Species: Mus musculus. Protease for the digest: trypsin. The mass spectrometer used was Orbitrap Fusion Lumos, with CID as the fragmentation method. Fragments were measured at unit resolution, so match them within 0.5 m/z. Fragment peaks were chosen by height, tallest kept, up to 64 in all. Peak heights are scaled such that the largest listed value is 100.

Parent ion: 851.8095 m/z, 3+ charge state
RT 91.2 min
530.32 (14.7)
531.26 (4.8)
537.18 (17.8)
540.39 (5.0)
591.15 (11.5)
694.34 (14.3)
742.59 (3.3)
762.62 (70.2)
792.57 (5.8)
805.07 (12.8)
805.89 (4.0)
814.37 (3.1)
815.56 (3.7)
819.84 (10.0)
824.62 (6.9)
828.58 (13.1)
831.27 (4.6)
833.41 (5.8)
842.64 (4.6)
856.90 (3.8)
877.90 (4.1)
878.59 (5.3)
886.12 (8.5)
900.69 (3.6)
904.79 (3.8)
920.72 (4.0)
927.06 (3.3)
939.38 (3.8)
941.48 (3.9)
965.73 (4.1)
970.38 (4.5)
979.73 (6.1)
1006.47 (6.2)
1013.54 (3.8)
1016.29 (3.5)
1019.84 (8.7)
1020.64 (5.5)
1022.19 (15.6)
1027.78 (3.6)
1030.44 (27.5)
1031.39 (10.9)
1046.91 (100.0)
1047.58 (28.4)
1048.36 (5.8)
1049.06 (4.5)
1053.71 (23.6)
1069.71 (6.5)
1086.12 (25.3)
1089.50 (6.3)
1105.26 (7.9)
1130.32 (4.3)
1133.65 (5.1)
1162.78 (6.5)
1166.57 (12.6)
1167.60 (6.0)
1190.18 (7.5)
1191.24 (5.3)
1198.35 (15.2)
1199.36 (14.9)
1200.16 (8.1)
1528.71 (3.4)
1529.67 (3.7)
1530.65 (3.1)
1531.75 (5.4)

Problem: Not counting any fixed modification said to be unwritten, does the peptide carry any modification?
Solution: Affirmative: a TMT 6/10/11-plex tag on the N-terminus and a TMT 6/10/11-plex tag on K9.

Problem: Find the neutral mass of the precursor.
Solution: The neutral mass is 2552.407 Da, from (m/z − 1.00728) × 3.

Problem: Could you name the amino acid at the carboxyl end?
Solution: R, that is, arginine.

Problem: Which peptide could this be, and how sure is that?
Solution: [TMT6plex]-DGNGQITDK[TMT6plex]PVQQAQVQIR (near certain, 99%)

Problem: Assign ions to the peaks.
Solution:
* 694.34 = b9++
* 762.62 = y11++
* 792.57 = b11++
* 814.37 = b6
* 819.84 = y12++
* 842.64 = y7
* 920.72 = b13++
* 927.06 = y14++
* 1013.54 = b8-NH3
* 1019.84 = y16++
* 1030.44 = b8
* 1031.39 = b8 13C
* 1105.26 = y18++
* 1133.65 = b17++
* 1166.57 = y10
* 1167.60 = y10 13C
* 1190.18 = b18++

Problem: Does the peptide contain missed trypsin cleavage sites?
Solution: None.

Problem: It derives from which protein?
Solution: Desmoglein-2 (Dsg2, O55111), residues 248 to 266.